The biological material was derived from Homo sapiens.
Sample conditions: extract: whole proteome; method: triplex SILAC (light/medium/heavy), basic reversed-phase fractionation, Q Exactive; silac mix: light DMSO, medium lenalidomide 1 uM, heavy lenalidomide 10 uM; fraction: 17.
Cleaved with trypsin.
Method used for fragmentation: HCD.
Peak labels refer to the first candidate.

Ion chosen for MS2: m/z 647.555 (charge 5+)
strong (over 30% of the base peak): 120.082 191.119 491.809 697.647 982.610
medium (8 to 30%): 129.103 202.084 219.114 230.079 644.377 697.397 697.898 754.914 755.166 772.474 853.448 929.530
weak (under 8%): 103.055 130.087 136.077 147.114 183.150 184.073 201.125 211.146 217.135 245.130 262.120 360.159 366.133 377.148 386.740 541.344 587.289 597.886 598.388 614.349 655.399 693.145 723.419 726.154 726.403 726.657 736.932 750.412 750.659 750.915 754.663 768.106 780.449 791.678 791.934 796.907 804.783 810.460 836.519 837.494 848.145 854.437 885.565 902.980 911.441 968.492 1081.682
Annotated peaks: 120.08 -> F immonium, 129.10 -> y1-H2O, 130.09 -> y1-NH3, 136.08 -> Y immonium, 147.11 -> y1, 183.15 -> internal PL-CO, 191.12 -> a2, 201.13 -> internal LS, 202.08 -> internal ND-CO, 211.15 -> internal PL, 217.14 -> internal PF-CO, 219.11 -> b2, 230.08 -> internal ND, 245.13 -> internal PF, 262.12 -> internal FN, 360.16 -> internal DPF, 366.13 -> internal SYD, 377.15 -> internal FND, 386.74 -> y8++, 491.81 -> y10++, 541.34 -> y11++, 587.29 -> b10-NH3++, 597.89 -> y12++, 598.39 -> y12++ iso1, 644.38 -> y7, 655.40 -> y13++, 736.93 -> y14++, 772.47 -> y8, 780.45 -> y15++, 810.46 -> y22+++, 848.15 -> y23+++, 885.57 -> y9, 929.53 -> y25+++, 982.61 -> y10, 1081.68 -> y11
Top candidate: AFNDPFIQKEKENLSYDLVPLKNGGVGIK (very high)
Elemental formula: C148H233N37O44; Calculated mass: 3232.7132 Da; Cleavages seen: 14 of 28; Measured neutral mass: 3232.739 Da